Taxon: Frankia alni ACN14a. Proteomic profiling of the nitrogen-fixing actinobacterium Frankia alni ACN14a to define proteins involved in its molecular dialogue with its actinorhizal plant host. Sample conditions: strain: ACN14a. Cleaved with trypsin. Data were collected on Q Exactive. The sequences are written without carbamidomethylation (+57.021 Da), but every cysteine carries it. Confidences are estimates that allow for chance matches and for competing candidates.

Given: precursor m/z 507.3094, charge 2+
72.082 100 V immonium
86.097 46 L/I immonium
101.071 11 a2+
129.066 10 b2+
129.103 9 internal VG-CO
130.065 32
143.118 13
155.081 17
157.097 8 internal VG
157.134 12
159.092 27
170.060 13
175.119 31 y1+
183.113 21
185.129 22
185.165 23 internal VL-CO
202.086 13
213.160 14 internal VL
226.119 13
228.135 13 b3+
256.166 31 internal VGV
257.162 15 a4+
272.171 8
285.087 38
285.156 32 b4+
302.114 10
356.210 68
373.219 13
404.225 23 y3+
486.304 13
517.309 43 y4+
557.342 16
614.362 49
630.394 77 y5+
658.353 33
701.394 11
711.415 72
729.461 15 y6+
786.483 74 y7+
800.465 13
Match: GAVGVLLTQR
Conf.: 99%
Modified residues: none
Monoisotopic mass: 1012.6029 Da
Mass error: +1.3 ppm
Explained intensity: 52%
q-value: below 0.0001
Protein: Penicillin-binding protein (FRAAL0627, Q0RT02)
Taxon: Frankia alni
Neutral mass: 1012.604 Da
Probably mixed in: WDPGAITPR (2+), giving y2+ 272.171, b2+ 302.114, y3+ 373.219, y4+ 486.304, y5+ 557.342, y6+ 614.362, y7+ 711.415